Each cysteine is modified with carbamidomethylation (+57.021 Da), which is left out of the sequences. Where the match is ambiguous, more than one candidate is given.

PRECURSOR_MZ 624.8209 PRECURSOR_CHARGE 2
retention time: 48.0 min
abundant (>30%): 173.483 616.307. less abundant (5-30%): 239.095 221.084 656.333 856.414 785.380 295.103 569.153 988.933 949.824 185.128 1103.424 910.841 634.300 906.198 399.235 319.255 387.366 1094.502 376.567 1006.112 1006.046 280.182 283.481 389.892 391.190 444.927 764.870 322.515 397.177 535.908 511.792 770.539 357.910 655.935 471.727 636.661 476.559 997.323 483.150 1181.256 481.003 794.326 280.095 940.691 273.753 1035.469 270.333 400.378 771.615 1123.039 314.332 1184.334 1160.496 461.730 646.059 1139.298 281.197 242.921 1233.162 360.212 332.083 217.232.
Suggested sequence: RLEAADEAFAR
Assignment confidence: 90%
Molecular formula: C53H85N17O18
Calculated mass: 1247.6258 Da
Precursor mass error: +1.1 ppm
Bond coverage: 4 of 10
Organism: Chlamydomonas reinhardtii
Precursor neutral mass: 1247.627 Da
Identified fragments: 399.24 -> b(3) | 616.31 -> parent-NH3(2+) | 656.33 -> b(6) | 785.38 -> b(7) | 856.41 -> b(8)

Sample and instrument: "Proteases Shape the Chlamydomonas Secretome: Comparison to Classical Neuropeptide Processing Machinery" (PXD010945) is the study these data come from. Material from Chlamydomonas reinhardtii was analysed. Sample conditions: material: soluble secretome of mating gametes; extract: SDS-PAGE gel slice, tryptic digest. Digestion protease: trypsin. MS/MS on Orbitrap Fusion, fragmentation by HCD.